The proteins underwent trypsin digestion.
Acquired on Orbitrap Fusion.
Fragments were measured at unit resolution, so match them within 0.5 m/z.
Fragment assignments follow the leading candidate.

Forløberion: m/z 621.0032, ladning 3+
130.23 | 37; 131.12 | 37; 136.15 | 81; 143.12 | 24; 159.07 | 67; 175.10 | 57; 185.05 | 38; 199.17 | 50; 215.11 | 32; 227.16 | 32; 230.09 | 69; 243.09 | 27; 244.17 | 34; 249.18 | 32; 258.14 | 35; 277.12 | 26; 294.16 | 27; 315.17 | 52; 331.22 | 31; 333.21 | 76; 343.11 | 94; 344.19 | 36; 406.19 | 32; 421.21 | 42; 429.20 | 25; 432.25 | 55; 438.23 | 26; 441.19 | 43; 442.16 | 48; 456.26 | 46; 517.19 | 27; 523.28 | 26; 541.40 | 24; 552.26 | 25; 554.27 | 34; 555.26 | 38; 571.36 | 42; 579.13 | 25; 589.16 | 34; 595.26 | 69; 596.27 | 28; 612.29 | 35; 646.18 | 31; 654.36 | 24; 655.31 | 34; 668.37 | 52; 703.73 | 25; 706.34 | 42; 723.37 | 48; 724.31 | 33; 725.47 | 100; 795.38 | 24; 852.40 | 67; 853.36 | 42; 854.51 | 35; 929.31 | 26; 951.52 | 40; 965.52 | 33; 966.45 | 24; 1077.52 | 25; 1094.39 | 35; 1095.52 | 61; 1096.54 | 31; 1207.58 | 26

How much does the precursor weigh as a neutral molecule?
In daltons, 1859.988, from (m/z − 1.00728) × 3.

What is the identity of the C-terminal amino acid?
K, that is, lysine.

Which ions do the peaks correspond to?
y3 (333.21), y4 (432.25), y5 (595.26), y6 (723.37), y7 (852.40), y8 (965.52), y9 (1094.39), y10 (1207.58), y11^2 (655.31), y12^2 (703.73), b2 (159.07), b3 (230.09), b4 (343.11), b5 (456.26), b6^2 (277.12), b7 (654.36), y9-NH3 (1077.52), b5-H2O (438.23), b13-H2O^2 or y6-NH3 (706.34), imm(Y) (136.15), y5+i (596.27), y7+i (853.36), y8+i (966.45)

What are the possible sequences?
{"SAAIIPTIELEQYVGEK": 0.99}

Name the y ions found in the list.
y3, y4, y5, y6, y7, y8, y9, y10, y11 and y12.